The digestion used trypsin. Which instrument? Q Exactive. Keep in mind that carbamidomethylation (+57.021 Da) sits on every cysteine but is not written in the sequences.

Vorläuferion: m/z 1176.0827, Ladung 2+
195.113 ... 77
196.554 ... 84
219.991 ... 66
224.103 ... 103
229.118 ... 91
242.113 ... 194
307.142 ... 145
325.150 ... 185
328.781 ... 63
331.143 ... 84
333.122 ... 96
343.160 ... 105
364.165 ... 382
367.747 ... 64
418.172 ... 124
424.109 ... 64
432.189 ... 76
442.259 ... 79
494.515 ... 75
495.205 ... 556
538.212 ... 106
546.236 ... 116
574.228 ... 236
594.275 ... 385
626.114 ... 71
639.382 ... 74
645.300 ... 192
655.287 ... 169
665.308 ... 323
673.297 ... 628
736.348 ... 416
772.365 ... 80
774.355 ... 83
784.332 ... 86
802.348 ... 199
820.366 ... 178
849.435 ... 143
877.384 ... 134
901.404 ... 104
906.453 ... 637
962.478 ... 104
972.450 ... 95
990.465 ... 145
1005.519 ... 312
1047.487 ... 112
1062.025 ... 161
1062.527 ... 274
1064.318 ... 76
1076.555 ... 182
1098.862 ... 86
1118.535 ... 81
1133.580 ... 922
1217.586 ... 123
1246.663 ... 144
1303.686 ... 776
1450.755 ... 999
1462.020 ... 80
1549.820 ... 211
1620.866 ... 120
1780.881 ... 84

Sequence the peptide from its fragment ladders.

The precursor appears at m/z 1176.0827 with charge 2+; its neutral mass is 2350.151 Da.

y ions in order from the C-terminus, measured from water plus a proton (19.018):
y2 307.142: +288.124 = a mass that would fit C(+57.02) + K
y3 364.165: +57.023 = G
y4 495.205: +131.040 = M
y5 594.275: +99.070 = V
y6 665.308: +71.033 = A
y7 736.348: +71.040 = A
y8 849.435: +113.087 = L/I
y9 906.453: +57.018 = G
y10 1005.519: +99.066 = V
y11 1076.555: +71.036 = A
y12 1133.580: +57.025 = G
y13 1246.663: +113.083 = L/I
y14 1303.686: +57.023 = G
y15 1450.755: +147.069 = F
y16 1549.820: +99.065 = V
y17 1620.866: +71.046 = A
y18 1780.881: +160.015 = C(+57.02)
Subtract the last y ion from the whole peptide (MH+): 570.28 = a gap, left open

b series from the N-terminal end, starting value H+ (1.007):
b2 229.118: +228.111 = a mass that would fit D + L/I, or E + V, or M + P
b(n) 802.348: +573.230 = a gap, left open
b(n) 901.404: +99.056 = V

Given the precursor mass, the b ion at 229.118 and the y ion at 1780.881 break bonds that are 342.17 apart: a mass that would fit R + W

These steps get as far as [gap 228.111][gap 342.17]CAVFGLGAVGLAAVMG[gap 288.124], leaving the gaps open. Mass does not tell L from I, so L stands for either.

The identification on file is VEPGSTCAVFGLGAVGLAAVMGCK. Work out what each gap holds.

228.111 Da is VE, whose residues add up to 228.111.
342.17 Da is PGST, whose residues add up to 342.154.
288.124 Da is C[Carbamidomethyl]K, whose residues add up to 288.126.
The whole peptide comes to 2350.148 Da, against 2350.151 measured.

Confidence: 0.99
Peak identities:
m/z 1450.755: y15
m/z 1133.580: y12
m/z 1303.686: y14
m/z 906.453: y9
m/z 495.205: y4
m/z 736.348: y7
m/z 594.275: y5
m/z 364.165: y3
m/z 665.308: y6
m/z 1005.519: y10
m/z 1062.527: y22++ isotope
m/z 574.228: internal PGSTCA
m/z 1549.820: y16
m/z 802.348: b8
m/z 242.113: internal PGS
m/z 1076.555: y11
m/z 1062.025: y22++
m/z 307.142: y2
m/z 1246.663: y13
m/z 849.435: y8
m/z 1620.866: y17
m/z 343.160: internal PGST
m/z 901.404: b9
m/z 224.103: internal PGS-H2O
m/z 333.122: internal TCA
m/z 229.118: b2
m/z 784.332: b8-H2O
m/z 1780.881: y18
m/z 331.143: internal CAV
m/z 432.189: internal TCAV